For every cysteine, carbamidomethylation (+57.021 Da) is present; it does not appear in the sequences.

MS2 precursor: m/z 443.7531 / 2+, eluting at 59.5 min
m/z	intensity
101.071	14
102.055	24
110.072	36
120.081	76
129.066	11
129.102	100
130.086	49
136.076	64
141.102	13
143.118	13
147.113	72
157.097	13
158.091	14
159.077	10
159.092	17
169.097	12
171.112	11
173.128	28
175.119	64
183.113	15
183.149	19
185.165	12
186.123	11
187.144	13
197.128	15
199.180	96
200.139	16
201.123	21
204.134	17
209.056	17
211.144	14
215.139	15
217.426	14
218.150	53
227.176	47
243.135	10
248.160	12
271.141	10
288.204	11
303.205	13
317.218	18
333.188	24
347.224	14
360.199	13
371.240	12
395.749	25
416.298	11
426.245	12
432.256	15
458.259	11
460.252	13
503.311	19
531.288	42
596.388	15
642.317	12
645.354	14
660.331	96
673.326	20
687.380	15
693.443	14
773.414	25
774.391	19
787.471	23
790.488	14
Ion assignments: immonium E 102.055, y1-17 158.091, y1 175.119, a2 199.180, b2 227.176, y4 460.252, y5 531.288, y6-18 642.317, y6 660.331, y7 773.414
Call: LLEAEVGR
Certainty: probable, 95%
Mods: none
Formula: C38H67N11O13
Monoisotopic mass: 885.4920 Da
Precursor error: -0.4 ppm
Cleavages seen: 5 of 7
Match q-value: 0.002
Neutral mass: 885.492 Da

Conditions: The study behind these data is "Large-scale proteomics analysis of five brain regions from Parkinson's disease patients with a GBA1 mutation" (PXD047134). The sample comes from Homo sapiens. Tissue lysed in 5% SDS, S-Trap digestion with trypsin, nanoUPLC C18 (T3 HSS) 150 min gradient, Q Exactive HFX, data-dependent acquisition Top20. Experimental condition: material: brain tissue; clinical group: idiopathic Parkinson's disease. Digestion enzyme: trypsin. Spectra were acquired by HCD fragmentation.